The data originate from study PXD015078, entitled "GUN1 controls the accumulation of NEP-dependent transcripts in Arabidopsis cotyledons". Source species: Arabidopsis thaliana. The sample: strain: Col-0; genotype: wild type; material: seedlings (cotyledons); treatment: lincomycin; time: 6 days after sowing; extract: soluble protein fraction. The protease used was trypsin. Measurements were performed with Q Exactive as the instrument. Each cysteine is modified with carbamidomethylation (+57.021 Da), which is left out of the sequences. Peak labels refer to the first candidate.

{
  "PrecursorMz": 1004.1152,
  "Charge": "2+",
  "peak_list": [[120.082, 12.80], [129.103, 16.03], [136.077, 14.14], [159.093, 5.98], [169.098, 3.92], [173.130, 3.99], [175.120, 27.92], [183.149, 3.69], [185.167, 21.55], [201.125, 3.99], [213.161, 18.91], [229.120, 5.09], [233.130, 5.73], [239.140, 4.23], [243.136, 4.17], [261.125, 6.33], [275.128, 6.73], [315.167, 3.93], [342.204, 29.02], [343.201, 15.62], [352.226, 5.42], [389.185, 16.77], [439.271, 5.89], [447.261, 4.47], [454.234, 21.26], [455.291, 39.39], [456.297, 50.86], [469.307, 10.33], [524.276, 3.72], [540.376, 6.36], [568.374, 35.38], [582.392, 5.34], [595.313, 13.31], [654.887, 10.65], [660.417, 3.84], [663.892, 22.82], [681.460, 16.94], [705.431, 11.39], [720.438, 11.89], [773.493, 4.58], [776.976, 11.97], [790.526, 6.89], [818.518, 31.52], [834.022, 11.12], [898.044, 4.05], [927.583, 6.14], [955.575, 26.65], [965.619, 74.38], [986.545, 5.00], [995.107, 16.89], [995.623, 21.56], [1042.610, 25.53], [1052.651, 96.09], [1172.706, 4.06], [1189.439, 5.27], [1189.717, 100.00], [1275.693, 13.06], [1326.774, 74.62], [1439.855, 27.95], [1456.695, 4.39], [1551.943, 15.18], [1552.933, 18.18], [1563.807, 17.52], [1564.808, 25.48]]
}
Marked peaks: 175.120 y1 +R, 456.297 y4 +PAL, 965.619 y9, 1052.651 y10 +S, 1189.717 y11 +H, 1326.774 y12 +H, 663.892 y12++, 1439.855 y13 +L, 720.438 y13++, 1552.933 y14 +L, 776.976 y14++, 898.044 y16++ +EL, 213.161 b2 +LV, 342.204 b3 +E, 455.291 b4 +L, 568.374 b5 +L, 681.460 b6 +L, 818.518 b7 +H, 955.575 b8 +H, 1042.610 b9 +S, 1551.943 b14, 439.271 y4-NH3, 654.887 y12-H2O++, 185.167 a2, 540.376 a5, 790.526 a7, 927.583 a8, 995.107 p-H2O++, 169.098 int(PA), 201.125 int(VE-CO), 229.120 int(VE), 243.136 int(EL), 275.128 int(HH), 469.307 int(ELLL)
Leading candidate: LVELLLHHSPSVLIPALR (0.99)
Modified residues: none | Calculated monoisotopic mass: 2006.2041 Da | Mass error: +5.9 ppm | Bond coverage: 10 of 17 | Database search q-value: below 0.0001 | Source protein: Importin subunit alpha-1 (IMPA1, Q96321) | Organism: Arabidopsis thaliana